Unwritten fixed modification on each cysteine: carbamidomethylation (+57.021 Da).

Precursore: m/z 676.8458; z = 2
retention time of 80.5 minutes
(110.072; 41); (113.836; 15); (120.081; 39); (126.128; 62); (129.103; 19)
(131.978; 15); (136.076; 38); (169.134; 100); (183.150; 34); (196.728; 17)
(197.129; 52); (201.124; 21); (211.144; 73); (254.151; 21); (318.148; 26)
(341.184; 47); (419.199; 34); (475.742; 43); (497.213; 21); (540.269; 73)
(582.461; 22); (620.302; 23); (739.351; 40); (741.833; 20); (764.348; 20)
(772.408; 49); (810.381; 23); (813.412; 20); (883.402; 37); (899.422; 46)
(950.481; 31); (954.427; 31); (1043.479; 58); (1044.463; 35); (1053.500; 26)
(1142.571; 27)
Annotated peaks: 110.07 = imm(H) | 120.08 = imm(F) | 183.15 = a2 | 211.14 = b2 | 254.15 = int(PVG) | 341.18 = int(PVGS) | 475.74 = b9(2+) | 497.21 = int(PFDH) | 540.27 = y5 | 620.30 = y12(2+) | 813.41 = b8 | 899.42 = y8 | 950.48 = b9 | 1043.48 = y10
Peptide call: IPVGSPFDHLEAA, probability 99%
Formula: C62H93N15O19
Cleavages seen: 6 of 12
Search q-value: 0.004
Specificity: one end was not made by the enzyme
Order taken from the database: G4-S5, P6-D8, L10-A13

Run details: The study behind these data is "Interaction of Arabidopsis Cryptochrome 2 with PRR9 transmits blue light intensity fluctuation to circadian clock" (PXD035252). This sample is of Arabidopsis thaliana origin. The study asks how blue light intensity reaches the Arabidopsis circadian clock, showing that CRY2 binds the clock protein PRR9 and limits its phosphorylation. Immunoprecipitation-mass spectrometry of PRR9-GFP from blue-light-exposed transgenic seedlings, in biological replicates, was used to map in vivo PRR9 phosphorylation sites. The sample: genotype: PRR9:PRR9-GFP transgenic; material: seedlings; treatment: blue light 40 µmol m-2 s-1; time: 5 h blue light from ZT0 (ZT5); medium: MS medium with 3% sucrose; extract: GFP-Trap immunoprecipitation of PRR9-GFP, on-bead trypsin digest. Proteins were proteolysed with trypsin. How were the spectra acquired? On Orbitrap Fusion Lumos, using HCD.